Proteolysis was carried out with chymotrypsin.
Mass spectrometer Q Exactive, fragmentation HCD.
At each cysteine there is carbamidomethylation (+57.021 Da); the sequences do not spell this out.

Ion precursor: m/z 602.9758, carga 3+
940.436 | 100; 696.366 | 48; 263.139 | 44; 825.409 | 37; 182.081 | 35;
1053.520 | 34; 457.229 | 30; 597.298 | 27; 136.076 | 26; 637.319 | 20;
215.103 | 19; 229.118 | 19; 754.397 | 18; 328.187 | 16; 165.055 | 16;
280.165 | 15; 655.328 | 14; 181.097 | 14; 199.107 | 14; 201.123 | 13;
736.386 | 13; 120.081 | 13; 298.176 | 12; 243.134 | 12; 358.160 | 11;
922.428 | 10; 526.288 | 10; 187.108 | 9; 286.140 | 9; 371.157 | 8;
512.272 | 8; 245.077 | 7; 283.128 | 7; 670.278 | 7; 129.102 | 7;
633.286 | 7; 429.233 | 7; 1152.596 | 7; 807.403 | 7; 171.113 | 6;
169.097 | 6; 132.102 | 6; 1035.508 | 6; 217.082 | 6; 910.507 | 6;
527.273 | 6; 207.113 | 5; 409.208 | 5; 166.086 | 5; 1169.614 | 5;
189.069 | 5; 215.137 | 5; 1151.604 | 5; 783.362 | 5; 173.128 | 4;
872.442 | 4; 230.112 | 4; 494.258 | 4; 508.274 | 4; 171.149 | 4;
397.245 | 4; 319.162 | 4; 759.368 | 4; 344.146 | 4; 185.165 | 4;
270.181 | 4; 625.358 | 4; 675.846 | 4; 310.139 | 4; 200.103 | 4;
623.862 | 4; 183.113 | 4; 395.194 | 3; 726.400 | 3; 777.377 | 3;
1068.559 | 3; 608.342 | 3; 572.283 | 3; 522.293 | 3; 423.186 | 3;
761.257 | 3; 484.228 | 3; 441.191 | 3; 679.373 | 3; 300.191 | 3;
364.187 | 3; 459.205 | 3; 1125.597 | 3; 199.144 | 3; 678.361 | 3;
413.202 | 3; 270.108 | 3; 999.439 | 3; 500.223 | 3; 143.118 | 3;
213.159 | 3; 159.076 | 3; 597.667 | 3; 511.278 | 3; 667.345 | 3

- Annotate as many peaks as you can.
  182.081 y1+
283.128 y2+
597.298 y5+
696.366 y6+
825.409 y7+
940.436 y8+
1053.520 y9+
1152.596 y10+
675.846 y12++
215.103 b2+
328.187 b3+
457.229 b4+
655.328 b6+
754.397 b7+
423.186 y4-H2O+
678.361 y6-H2O+
807.403 y7-H2O+
922.428 y8-H2O+
1035.508 y9-H2O+
637.319 b6-H2O+
736.386 b7-H2O+
187.108 a2+
300.191 a3+
429.233 a4+
726.400 a7+
159.076 int. TG
171.113 int. PT-CO
173.128 int. TV-CO
181.097 int. PT-H2O
183.113 int. TV-H2O
185.165 int. VI-CO
199.107 int. PT
201.123 int. TV
213.159 int. VI
215.137 int. LE-CO
217.082 int. DE-CO
229.118 int. DL
243.134 int. LE
245.077 int. DE
280.165 int. PTV-H2O
298.176 int. PTV
344.146 int. DEV
358.160 int. DLE
526.288 int. PTVID
136.076 Y immonium

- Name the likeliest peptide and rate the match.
  1. VDLEPTVIDEVRTGTY - 99%

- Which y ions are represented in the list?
  y1, y2, y5, y6, y7, y8, y9, y10 and y12.